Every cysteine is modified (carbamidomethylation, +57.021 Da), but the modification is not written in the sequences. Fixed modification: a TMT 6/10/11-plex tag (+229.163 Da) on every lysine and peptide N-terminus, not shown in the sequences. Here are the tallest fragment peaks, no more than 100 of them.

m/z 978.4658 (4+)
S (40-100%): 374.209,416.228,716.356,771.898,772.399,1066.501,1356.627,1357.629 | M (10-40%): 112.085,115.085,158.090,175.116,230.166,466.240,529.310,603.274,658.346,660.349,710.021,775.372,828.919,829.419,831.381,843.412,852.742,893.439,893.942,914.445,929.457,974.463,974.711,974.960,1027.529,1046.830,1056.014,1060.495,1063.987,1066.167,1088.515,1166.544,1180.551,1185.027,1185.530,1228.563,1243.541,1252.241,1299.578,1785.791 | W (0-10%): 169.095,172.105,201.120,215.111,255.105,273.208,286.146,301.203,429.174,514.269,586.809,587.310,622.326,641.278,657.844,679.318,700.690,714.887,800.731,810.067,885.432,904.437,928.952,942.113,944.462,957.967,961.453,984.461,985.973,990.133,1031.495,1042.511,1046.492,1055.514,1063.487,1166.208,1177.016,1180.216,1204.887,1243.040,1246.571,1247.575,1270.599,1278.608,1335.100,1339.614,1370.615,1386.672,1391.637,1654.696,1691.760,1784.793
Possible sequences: {"ADLMDRLQAALDNEAGGRPAMEPGNGSLDLGGDAAGR": "secure, 99%"}
Modified residues: only the fixed ones | Error: -14.3 ppm | Bond coverage: 24 of 36 | Protein: Heterogeneous nuclear ribonucleoprotein U (Hnrnpu, Q8VEK3) | Organism: Mus musculus
Assignments: 112.085 imm(R-17) | 158.090 y1-17 | 169.095 internal-PA | 175.116 y1 | 201.120 internal-SL | 215.111 y2-17 | 230.166 tag ion | 273.208 a1 | 286.146 y3-17 | 301.203 b1 | 374.209 y4 | 416.228 b2 | 429.174 internal-PAME | 466.240 b6^2+ | 514.269 b7-17^2+ | 529.310 b3 | 586.809 b8^2+ | 587.310 b8^2+ isotope | 603.274 y7 | 622.326 b9^2+ | 657.844 b10^2+ | 658.346 b10^2+ isotope | 660.349 b4 | 716.356 y8 | 771.898 b12^2+ | 772.399 b12^2+ isotope | 775.372 b5 | 828.919 b13^2+ | 829.419 b13^2+ isotope | 831.381 y9 | 893.439 b14^2+ | 893.942 b14^2+ isotope | 914.445 b6-17 | 928.952 b15^2+ | 929.457 b15^2+ isotope | 944.462 y10 | 985.973 b17^2+ | 1027.529 b7-17 | 1031.495 y11 | 1055.514 b18-17^2+ | 1056.014 b18-17^2+ isotope | 1063.487 y23^2+ | 1063.987 y23^2+ isotope | 1088.515 y12 | 1185.027 y25^2+ | 1185.530 y13-17 | 1356.627 y15 | 1357.629 y15 isotope | 1691.760 y34^2+ | 1784.793 y19 | 1785.791 y19 isotope

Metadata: The sample comes from Mus musculus. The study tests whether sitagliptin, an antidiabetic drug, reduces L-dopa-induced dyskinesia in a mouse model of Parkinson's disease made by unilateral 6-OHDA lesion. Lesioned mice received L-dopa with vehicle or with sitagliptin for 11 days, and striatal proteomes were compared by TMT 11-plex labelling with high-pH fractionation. The sample: run type: fraction series; material: striatum; mixed conditions: vehicle + L-dopa and sitagliptin + L-dopa; fraction: fraction 01. Proteins were subjected to digestion with trypsin. How were the spectra acquired? On Orbitrap Exploris 240, using HCD.